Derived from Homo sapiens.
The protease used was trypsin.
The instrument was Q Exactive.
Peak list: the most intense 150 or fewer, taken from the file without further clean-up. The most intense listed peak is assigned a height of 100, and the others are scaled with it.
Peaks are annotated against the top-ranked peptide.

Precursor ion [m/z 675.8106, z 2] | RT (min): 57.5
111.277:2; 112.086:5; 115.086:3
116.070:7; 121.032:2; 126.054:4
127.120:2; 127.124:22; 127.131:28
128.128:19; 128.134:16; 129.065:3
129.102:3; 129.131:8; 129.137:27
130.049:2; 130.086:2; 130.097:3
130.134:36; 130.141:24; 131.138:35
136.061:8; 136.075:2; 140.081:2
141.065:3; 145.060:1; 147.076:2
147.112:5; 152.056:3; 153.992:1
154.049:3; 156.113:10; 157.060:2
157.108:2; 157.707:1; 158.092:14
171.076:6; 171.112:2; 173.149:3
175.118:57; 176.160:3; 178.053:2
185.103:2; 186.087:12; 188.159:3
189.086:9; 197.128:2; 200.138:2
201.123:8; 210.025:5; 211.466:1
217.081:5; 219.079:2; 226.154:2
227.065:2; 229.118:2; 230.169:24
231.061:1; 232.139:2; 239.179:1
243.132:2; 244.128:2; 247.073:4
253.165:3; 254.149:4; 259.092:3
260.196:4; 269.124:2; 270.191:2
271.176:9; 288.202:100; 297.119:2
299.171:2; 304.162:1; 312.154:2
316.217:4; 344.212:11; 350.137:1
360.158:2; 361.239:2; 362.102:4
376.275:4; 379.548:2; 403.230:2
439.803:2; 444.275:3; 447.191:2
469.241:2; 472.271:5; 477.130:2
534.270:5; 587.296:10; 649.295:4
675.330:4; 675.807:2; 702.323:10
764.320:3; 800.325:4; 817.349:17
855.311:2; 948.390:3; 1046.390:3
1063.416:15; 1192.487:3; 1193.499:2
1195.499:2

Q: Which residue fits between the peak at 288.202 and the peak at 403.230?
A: The spacing comes out at 115.028. That corresponds to aspartate (D), residue mass 115.027.

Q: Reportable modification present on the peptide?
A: Yes. On the peptide: a TMT 6/10/11-plex tag on the N-terminus.

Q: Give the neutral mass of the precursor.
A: It is 1349.607 Da, since (m/z − 1.00728) × 2 gives that value.

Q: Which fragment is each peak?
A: y1 (175.118), y2 (288.202), y3 (403.230), y4 (534.270), y5 (649.295), y6 (764.320), b1 (344.212), b2 (472.271), b3 (587.296), b4 (702.323), b5 (817.349), b6 (948.390), b7 (1063.416), y1-H2O (157.108), y1-NH3 (158.092), y2-H2O (270.191), y2-NH3 (271.176), b5-NH3 (800.325), b7-NH3 (1046.390), a1 (316.217), a2 (444.275), p++ (675.807), int(DI-CO) (201.123), int(DM-CO) (219.079), int(DI) (229.118), int(DD) (231.061), int(DM) (247.073), int(MDI) (360.158), int(DDM) (362.102), int(DDDM) (477.130), imm(R-NH3) (112.086), cleaved tag (230.169), reporter (127.120), reporter (127.124), reporter (127.131), reporter (128.128), reporter (128.134), reporter (129.131), reporter (129.137), reporter (130.134), reporter (130.141), reporter (131.138)

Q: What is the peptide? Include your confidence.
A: [+229.1629]-NQDDDMDIR
Confidence in the match: confident, 99%
Competing matches: -

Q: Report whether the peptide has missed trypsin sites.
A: Zero missed sites.